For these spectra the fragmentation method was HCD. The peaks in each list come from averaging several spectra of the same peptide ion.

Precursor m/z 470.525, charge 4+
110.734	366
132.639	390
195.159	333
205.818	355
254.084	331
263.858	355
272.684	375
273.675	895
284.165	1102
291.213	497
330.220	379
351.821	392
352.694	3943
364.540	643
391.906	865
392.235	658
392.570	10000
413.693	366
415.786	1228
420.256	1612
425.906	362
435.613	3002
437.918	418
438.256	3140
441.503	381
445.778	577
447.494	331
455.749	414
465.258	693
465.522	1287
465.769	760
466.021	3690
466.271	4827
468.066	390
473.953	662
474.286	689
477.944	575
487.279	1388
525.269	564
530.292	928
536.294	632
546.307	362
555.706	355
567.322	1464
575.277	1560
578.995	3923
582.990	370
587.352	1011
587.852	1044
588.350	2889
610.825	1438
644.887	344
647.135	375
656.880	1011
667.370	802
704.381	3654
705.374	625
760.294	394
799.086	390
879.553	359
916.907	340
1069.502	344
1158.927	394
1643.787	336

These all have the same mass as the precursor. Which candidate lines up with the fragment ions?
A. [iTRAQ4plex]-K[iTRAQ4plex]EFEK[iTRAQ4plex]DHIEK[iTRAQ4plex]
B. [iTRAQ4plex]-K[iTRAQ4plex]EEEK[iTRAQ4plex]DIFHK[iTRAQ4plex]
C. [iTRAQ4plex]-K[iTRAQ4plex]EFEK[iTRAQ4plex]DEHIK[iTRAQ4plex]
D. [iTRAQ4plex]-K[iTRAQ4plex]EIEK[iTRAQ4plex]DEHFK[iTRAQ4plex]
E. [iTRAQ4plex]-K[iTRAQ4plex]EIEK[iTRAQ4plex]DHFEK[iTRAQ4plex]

Candidate E. Looking at matched b and y ions, we get 6 for A, 4 for B, 4 for C, 12 for D and 18 for E.

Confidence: confident, 98%
Peaks accounted for: 392.570 b6+++, 466.271 prec-NH3++++, 352.694 y4++, 466.021 prec-H2O++++, 704.381 y4, 438.256 b7+++, 588.350 b6++, 420.256 y2, 567.322 y3, 610.825 y7++, 487.279 b8+++, 284.165 y3++, 656.880 b7++, 530.292 b9+++, 273.675 b2++, 667.370 y8++, 364.540 y6+++, 705.374 y4 isotope, 291.213 y1, 330.220 b3++, 546.307 y6++